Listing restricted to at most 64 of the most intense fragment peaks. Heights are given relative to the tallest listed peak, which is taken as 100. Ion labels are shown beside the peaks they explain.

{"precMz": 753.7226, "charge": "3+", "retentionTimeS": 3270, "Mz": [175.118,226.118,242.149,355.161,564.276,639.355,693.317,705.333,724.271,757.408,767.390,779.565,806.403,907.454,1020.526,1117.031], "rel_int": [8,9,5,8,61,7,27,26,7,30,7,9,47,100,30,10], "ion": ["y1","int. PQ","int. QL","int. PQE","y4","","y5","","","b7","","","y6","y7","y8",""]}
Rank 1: LKDEGLTPQEQLTLEPYER
Confidence in the match: 90%
Modifications: none
Molecular formula: C99H159N25O35
Bond coverage: 7 of 18
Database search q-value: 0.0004
Order not fixed by the main ion series: L1-T7, P8-Q11, P16-E18

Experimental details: The biological material was derived from Paramecium tetraurelia. Protein cleavage by trypsin. Instrument = timsTOF Pro 2.